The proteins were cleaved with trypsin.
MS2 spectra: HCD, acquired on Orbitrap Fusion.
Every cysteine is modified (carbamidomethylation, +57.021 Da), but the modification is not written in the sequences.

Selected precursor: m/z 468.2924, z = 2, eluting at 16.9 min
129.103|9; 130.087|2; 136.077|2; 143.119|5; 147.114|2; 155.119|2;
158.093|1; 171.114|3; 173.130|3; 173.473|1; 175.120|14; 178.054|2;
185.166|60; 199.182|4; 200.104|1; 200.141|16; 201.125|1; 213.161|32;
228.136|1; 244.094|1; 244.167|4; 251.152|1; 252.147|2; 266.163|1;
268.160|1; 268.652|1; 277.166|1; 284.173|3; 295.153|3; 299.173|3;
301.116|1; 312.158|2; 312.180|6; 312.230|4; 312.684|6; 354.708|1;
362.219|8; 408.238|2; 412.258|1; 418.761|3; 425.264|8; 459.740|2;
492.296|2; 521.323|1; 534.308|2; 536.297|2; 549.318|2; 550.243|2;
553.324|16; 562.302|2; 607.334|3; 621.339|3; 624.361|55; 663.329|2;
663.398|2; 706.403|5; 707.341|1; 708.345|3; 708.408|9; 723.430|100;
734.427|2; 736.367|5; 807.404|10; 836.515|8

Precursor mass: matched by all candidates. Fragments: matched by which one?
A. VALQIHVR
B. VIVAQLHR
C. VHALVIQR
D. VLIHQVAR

B, which is VIVAQLHR. Matched b and y ions stand at 5 for A, 13 for B, 3 for C and 6 for D.

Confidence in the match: 99%
Annotation: 175.120 [y1] | 312.180 [y2] | 425.264 [y3] | 553.324 [y4] | 277.166 [y4^2+] | 624.361 [y5] | 312.684 [y5^2+] | 723.430 [y6] | 362.219 [y6^2+] | 836.515 [y7] | 418.761 [y7^2+] | 213.161 [b2] | 312.230 [b3] | 158.093 [y1-NH3] | 295.153 [y2-NH3] | 408.238 [y3-NH3] | 536.297 [y4-NH3] | 268.652 [y4-NH3^2+] | 607.334 [y5-NH3] | 706.403 [y6-NH3] | 185.166 [a2] | 143.119 [int. VA-CO] | 171.114 [int. VA] | 200.104 [int. AQ] | 251.152 [int. LH] | 299.173 [int. VAQ] | 412.258 [int. IVAQ]